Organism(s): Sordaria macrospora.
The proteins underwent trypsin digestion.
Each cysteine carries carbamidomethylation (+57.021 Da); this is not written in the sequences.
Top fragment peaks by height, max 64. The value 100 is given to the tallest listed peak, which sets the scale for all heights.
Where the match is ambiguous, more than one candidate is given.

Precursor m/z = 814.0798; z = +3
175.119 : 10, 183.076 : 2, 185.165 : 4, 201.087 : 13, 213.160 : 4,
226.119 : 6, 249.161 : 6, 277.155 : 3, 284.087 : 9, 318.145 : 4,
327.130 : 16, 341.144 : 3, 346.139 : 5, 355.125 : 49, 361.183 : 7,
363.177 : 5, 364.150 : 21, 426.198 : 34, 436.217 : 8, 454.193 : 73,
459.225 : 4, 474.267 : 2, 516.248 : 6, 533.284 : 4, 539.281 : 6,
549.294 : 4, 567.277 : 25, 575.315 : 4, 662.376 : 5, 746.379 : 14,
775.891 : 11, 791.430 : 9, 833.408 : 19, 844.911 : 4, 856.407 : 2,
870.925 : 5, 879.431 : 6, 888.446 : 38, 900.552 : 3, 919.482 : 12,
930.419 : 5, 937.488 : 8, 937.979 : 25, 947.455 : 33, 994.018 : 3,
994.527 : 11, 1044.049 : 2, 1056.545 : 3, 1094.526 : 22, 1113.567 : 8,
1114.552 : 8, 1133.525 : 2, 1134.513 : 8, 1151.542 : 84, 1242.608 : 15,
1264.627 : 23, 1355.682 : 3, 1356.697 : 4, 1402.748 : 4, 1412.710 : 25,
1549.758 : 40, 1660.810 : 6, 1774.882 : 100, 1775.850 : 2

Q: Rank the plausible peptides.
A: (pyro)-QDGAVIVPQHGIEGHQELLSSSR, probability 99%

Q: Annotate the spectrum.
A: [(175.119, "y1"), (185.165, "internal-VI-28"), (213.160, "internal-VI"), (226.119, "internal-PQ"), (284.087, "b3"), (327.130, "a4"), (355.125, "b4"), (363.177, "internal-PQH"), (426.198, "a5"), (436.217, "y4"), (454.193, "b5"), (533.284, "internal-PQHGI"), (539.281, "a6"), (549.294, "y5"), (567.277, "b6"), (662.376, "y6"), (746.379, "b8-17"), (791.430, "y7"), (879.431, "y16-17^2"), (919.482, "y8"), (937.488, "y17^2"), (994.018, "y18^2"), (1056.545, "y9"), (1113.567, "y10"), (1242.608, "y11"), (1355.682, "y12"), (1356.697, "y12 M+1"), (1412.710, "y13"), (1549.758, "y14"), (1660.810, "y15-17"), (1774.882, "y16")]

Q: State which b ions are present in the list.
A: b3, b4, b5 and b6.

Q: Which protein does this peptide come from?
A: Ammonium transporter (SMACR_02976, A0A8S8ZUT0), residues 463 to 485.